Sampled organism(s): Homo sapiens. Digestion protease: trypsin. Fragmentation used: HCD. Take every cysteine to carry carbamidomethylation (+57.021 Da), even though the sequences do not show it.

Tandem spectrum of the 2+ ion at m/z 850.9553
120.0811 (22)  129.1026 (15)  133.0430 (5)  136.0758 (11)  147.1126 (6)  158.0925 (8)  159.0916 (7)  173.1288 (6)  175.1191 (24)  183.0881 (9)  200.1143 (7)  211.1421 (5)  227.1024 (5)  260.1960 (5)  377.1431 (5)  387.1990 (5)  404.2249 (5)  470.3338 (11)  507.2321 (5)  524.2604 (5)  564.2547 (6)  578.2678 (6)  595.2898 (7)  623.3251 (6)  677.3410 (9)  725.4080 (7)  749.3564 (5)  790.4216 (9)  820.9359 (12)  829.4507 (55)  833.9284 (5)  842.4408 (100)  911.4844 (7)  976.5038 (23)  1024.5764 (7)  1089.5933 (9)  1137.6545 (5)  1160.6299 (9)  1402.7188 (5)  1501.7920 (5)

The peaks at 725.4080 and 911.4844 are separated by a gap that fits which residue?
They sit 186.0764 apart, and that matches tryptophan (W) (residue mass 186.0793).

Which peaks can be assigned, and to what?
175.1191 y1 +R
404.2249 y4 +TGA
564.2547 y5 +C
677.3410 y6 +L
790.4216 y7 +L
976.5038 y8 +W
1089.5933 y9 +I
1160.6299 y10 +A
1402.7188 y12 +NQ
1501.7920 y13 +V
200.1143 b1 +(carb)-R
725.4080 b6
911.4844 b7 +W
1024.5764 b8 +L
1137.6545 b9 +L
158.0925 y1-17
387.1990 y4-17
524.2604 b4-17
595.2898 b5-17
842.4408 prec-17(2+)
133.0430 Imm-C(cam)
159.0916 Imm-W

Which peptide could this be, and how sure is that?
(carb)-RVNQAIWLLCTGAR - confident, 99%

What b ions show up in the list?
b1, b6, b7, b8 and b9.

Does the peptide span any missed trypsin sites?
Yes, 1: after R1.

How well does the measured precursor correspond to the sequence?
The mass error is +1.2 ppm, as the calculated m/z is 850.9543.

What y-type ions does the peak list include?
y1, y4, y5, y6, y7, y8, y9, y10, y12 and y13.